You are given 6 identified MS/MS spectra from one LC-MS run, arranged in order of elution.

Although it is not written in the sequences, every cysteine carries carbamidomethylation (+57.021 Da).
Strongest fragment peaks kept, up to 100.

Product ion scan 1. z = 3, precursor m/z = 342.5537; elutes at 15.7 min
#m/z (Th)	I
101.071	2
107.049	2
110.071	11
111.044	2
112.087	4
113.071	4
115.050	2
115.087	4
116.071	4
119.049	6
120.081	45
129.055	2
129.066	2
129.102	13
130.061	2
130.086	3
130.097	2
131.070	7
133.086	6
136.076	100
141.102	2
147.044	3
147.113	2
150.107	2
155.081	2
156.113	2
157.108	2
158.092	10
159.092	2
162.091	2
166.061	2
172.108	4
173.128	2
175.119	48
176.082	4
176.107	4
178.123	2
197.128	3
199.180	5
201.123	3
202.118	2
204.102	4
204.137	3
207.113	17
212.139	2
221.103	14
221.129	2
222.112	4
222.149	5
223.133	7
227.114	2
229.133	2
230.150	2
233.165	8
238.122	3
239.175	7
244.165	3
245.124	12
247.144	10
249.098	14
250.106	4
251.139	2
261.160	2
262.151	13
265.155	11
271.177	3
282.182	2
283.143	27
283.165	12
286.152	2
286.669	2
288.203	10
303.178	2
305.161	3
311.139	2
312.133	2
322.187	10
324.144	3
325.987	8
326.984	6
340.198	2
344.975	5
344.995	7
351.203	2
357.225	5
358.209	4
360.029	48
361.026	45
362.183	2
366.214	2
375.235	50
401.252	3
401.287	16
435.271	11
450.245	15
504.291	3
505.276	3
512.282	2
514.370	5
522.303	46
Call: KTPGQILIR
Probability correct: 90%
Close rivals: none
Mass error: -0.0 ppm
Intensity explained: 13%
Organism: Drosophila melanogaster
Peaks accounted for:
imm Q	101.071
imm R-NH3	112.087
y1-H2O	157.108
y1-NH3	158.092
y1	175.119
b2-H2O	212.139
b2	230.150
y2-NH3	271.177
y2	288.203
b4-H2O	366.214
y3	401.287
b5	512.282
y4	514.370

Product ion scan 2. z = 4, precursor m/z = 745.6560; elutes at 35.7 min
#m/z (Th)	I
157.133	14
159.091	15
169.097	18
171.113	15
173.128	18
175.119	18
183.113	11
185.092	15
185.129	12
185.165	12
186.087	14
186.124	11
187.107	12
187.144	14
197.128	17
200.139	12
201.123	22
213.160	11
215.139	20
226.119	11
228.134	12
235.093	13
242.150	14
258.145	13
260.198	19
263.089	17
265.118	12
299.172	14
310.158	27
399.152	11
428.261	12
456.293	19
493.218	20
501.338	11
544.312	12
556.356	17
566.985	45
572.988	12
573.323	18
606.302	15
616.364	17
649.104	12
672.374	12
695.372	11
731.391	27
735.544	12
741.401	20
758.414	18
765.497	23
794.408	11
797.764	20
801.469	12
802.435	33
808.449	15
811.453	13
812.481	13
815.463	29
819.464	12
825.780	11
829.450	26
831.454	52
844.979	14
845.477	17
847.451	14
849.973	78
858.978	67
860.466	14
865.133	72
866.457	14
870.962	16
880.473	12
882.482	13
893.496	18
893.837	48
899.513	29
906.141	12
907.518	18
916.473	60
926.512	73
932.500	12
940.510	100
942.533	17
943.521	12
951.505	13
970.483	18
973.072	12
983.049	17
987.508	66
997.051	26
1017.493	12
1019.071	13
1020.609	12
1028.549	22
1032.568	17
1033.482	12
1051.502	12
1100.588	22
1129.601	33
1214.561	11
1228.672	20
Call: RSAIKQVASGRFGVTASYLANADDLQIK
Probability correct: 90%
Close rivals: none
Mass error: +0.4 ppm
Intensity explained: 34%
Organism: Drosophila melanogaster
Peaks accounted for:
b5^3	186.124
internal VAS	258.145
y2	260.198
internal QVA	299.172
b4	428.261
y4	501.338
b5	556.356
b17^3	572.988
b17^3 13C	573.323
y5	616.364
y6	731.391
precursor-NH3^4	741.401
y7	802.435
b16^2	815.463
b17-H2O^2	849.973
b17^2	858.978
y8	916.473
b18^2	940.510
y9-NH3	970.483
y9	987.508
b19^2	997.051
b20^2	1032.568
y10	1100.588

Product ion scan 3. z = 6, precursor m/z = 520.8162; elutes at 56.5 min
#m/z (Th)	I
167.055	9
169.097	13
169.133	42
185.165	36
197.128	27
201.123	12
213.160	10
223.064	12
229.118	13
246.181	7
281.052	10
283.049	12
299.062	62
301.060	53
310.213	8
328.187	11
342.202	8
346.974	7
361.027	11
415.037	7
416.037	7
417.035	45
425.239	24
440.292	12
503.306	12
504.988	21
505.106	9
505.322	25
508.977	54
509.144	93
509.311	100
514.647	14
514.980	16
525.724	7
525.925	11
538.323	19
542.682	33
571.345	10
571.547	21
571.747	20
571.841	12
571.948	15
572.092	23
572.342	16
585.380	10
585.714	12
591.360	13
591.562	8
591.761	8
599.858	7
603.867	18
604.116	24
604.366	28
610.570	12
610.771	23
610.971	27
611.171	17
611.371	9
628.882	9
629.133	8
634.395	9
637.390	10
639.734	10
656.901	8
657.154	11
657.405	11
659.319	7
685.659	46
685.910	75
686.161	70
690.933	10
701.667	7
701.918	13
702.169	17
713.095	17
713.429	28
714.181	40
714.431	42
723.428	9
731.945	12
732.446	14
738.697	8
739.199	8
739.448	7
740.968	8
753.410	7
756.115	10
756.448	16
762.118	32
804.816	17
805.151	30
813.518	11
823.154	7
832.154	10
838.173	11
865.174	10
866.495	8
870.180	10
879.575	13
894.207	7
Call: APVIDLVKFGYYKLLGRGHLPARPVIVK
Probability correct: 90%
Close rivals: none
Mass error: -0.0 ppm
Intensity explained: 28%
Organism: Drosophila melanogaster
Peaks accounted for:
b2	169.097
y2	246.181
y8^2	440.292
y14^3	504.988
y14^3 13C	505.322
y27^6	508.977
y27^6 13C	509.144
y27^6 13C2	509.311
y15^3	542.682
y16^3	585.380
y16^3 13C	585.714
y17^3	639.734
y19^3	713.095
y19^3 13C	713.429
y20^3	762.118
y21^3	804.816
y21^3 13C	805.151
y15^2	813.518
y8	879.575

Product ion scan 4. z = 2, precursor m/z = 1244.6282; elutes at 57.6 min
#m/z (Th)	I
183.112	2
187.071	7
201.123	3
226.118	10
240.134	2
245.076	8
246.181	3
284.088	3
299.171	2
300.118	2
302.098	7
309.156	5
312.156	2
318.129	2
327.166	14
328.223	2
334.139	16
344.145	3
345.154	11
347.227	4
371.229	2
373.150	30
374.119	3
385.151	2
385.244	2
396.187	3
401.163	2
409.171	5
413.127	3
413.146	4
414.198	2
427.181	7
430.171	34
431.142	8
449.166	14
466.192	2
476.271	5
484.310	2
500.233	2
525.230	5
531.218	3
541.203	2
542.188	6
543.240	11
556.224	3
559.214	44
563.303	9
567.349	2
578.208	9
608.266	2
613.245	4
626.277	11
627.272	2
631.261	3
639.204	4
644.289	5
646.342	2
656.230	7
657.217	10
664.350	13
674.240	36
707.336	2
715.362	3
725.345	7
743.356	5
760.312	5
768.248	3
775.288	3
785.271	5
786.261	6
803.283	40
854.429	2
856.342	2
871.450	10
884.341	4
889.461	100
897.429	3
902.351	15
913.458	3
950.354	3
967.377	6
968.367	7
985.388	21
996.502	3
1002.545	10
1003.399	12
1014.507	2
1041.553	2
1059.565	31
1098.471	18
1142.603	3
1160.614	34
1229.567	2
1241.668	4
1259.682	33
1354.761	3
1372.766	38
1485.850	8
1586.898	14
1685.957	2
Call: [-17.0265]-QNFGEDEVTIIVTGLPQTSETVK
Probability correct: 99%
Close rivals: none
Mass error: +1.5 ppm
Intensity explained: 85%
Organism: Drosophila melanogaster
Peaks accounted for:
internal VT-H2O	183.112
internal GE	187.071
internal VT	201.123
internal PQ	226.118
internal ED	245.076
y2	246.181
internal GED-H2O	284.088
internal TSE-H2O	300.118
internal GED	302.098
internal PQT-H2O	309.156
internal TSE	318.129
internal PQT	327.166
internal TII	328.223
internal FGE	334.139
internal DEV	344.145
a3	345.154
y3	347.227
internal IVTG	371.229
b3	373.150
internal EDE	374.119
b4-NH3	413.146
internal PQTS	414.198
b4	430.171
internal GEDE	431.142
internal FGED	449.166
y4	476.271
a5	531.218
b5-H2O	541.203
b5-NH3	542.188
internal PQTSE	543.240
b5	559.214
y5	563.303
internal PQTSET	644.289
y6-H2O	646.342
b6-H2O	656.230
b6-NH3	657.217
y6	664.350
b6	674.240
a7	775.288
b7-H2O	785.271
b7-NH3	786.261
b7	803.283
y8-H2O	871.450
b8-H2O	884.341
y8	889.461
b8	902.351
b9-H2O	985.388
y9	1002.545
b9	1003.399
y10-H2O	1041.553
y10	1059.565
b10-H2O	1098.471
y11-H2O	1142.603
y11	1160.614
b11	1229.567
y12-H2O	1241.668
y12	1259.682
y13-H2O	1354.761
y13	1372.766
y14	1485.850
y15	1586.898
y16	1685.957

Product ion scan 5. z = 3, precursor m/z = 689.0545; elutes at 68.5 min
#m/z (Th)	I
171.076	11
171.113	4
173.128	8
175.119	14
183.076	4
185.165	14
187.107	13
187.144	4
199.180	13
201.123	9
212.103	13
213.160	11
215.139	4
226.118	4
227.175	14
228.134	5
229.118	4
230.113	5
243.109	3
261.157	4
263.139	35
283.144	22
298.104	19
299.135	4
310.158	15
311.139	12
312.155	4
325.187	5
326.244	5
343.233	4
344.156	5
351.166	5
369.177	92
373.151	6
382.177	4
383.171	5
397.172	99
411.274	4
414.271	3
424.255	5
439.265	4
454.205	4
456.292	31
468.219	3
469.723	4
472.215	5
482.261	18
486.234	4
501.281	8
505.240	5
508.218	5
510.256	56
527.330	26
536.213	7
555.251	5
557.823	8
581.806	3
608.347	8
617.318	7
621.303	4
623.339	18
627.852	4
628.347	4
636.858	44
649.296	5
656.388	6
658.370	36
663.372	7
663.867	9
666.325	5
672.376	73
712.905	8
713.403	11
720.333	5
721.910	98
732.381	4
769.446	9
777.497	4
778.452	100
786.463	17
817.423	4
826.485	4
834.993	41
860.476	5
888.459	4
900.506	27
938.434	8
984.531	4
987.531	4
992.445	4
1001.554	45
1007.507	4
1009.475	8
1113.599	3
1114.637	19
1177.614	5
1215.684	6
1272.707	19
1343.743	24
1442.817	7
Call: [-17.0265]-QADVIIVAGTLTNKMAPALR
Probability correct: 99%
Close rivals: none
Mass error: +0.7 ppm
Intensity explained: 77%
Organism: Drosophila melanogaster
Peaks accounted for:
internal VA	171.113
y1	175.119
b2	183.076
internal VI-CO	185.165
internal TL-CO	187.144
internal II-CO	199.180
internal AGT-H2O	212.103
internal VI	213.160
internal TL	215.139
internal II	227.175
internal VAG	228.134
internal AGT	230.113
b3	298.104
internal VII	326.244
a4	369.177
b4	397.172
y4-NH3	439.265
y4	456.292
a5	482.261
y9^2	501.281
b5	510.256
y5	527.330
y10^2	557.823
y11^2	608.347
b6	623.339
y12-H2O^2	627.852
y12-NH3^2	628.347
y12^2	636.858
y6	658.370
y13-H2O^2	663.372
y13-NH3^2	663.867
y13^2	672.376
y14-H2O^2	712.905
y14-NH3^2	713.403
y14^2	721.910
y15^2	778.452
y7	786.463
y16-NH3^2	826.485
y16^2	834.993
y8	900.506
y9-NH3	984.531
y9	1001.554
y10	1114.637
y11	1215.684
y12	1272.707
y13	1343.743
y14	1442.817

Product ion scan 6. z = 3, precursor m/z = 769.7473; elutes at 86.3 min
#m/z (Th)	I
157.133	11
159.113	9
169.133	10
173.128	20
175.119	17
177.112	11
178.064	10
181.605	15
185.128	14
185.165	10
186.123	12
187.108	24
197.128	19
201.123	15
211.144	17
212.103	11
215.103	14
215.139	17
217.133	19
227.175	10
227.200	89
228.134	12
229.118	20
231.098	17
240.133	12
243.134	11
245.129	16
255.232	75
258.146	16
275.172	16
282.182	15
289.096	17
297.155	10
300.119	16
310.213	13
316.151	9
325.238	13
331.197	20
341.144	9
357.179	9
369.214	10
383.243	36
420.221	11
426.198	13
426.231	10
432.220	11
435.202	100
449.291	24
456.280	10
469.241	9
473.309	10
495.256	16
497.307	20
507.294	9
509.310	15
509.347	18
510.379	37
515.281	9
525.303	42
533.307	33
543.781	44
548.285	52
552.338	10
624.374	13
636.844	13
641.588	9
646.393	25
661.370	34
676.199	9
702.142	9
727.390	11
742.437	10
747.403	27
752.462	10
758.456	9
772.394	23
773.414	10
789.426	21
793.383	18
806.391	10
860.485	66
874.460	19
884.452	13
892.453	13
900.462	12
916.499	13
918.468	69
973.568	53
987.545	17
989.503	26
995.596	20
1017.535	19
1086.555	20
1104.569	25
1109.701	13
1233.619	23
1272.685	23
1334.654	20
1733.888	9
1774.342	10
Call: DVLKAGYIITESVEQLLCQK
Probability correct: 99%
Close rivals: none
Mass error: +0.4 ppm
Intensity explained: 38%
Organism: Drosophila melanogaster
Peaks accounted for:
a2	187.108
b2	215.103
y2-NH3	258.146
y2	275.172
internal ESV	316.151
internal KAGY	420.221
y3	435.202
b4	456.280
b5-H2O	509.310
y9-H2O^2	543.781
y4	548.285
b12-H2O^2	636.844
y5	661.370
b7	747.403
y6-NH3	772.394
y6	789.426
b8	860.485
y7-H2O	900.462
y7	918.468
b9	973.568
y8	1017.535
y9-H2O	1086.555
y9	1104.569
y10	1233.619
b12-H2O	1272.685
y11	1334.654

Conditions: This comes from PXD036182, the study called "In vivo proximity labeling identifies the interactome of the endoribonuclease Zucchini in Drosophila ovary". Species: Drosophila melanogaster. Ovaries lysed in SDS, acetone precipitated, urea denatured, reduced, alkylated, trypsin digested; biotinylated peptides enriched on streptavidin beads and eluted with acetonitrile/TFA; label-free LC-MS/MS on Orbitrap Eclipse. Sample conditions: material: ovary; genotype: transgenic Zucchini-TurboID; treatment: bait: Zucchini-TurboID; extract: streptavidin-enriched biotinylated peptides. Digested with trypsin. Measured on Orbitrap Eclipse (HCD).